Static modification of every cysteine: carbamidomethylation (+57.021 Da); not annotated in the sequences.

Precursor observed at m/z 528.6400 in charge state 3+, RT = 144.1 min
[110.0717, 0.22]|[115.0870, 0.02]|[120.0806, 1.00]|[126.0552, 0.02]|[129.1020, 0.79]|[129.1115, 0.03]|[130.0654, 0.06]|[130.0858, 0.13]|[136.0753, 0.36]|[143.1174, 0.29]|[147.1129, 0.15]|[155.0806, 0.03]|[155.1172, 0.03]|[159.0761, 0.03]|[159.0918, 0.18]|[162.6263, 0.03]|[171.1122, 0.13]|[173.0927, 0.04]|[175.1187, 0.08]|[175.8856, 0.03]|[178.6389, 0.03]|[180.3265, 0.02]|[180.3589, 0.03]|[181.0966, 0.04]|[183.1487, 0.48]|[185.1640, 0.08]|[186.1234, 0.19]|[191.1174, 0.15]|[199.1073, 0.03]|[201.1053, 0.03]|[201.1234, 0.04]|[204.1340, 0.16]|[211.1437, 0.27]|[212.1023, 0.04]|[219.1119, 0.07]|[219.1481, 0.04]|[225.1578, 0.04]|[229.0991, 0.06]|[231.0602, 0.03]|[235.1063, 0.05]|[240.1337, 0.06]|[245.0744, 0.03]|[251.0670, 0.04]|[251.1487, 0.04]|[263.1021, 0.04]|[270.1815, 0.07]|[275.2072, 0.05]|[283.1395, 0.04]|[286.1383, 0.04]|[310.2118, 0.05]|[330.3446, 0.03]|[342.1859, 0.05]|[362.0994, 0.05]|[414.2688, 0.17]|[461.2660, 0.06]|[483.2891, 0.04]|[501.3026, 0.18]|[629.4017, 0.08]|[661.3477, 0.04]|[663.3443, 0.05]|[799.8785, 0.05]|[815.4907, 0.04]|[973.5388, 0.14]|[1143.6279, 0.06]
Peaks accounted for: y1 +K at 147.11, y2 +G at 204.13, y4 +PL at 414.27, y5 +S at 501.30, y6 +K at 629.40, y7 +W at 815.49, y9 +GT at 973.54, b2 +MP at 229.10, b3 +I at 342.19, y1-18 at 129.10, y1-17 at 130.09, y2-18 at 186.12, y5-18 at 483.29, a2 at 201.11, immonium W at 159.09
Candidates:
#1 MPIVGLGTWKSPLGK (0.90)
PTMs: none
Theoretical neutral mass: 1582.8905 Da
Precursor mass error: +4.8 ppm
Bonds covered: 9 of 14
Protein: Aldo-keto reductase family 1 member B10 (AKR1B10, O60218)
Protein positions: 13-27
Taxon: Homo sapiens
Precursor neutral mass: 1582.898 Da
Order not fixed by the main ion series: M1-P2, V4-L6, G7-T8, P12-L13

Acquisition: Material from Homo sapiens was analysed. Recorded for this sample: material: colon mucosa biopsy (sigmoid); clinical group: ulcerative colitis (non-inflamed tissue); method: nanoLC C18, Q Exactive Plus, positive DDA, label-free. Digestion of the proteins employed trypsin. Precursors were fragmented using HCD.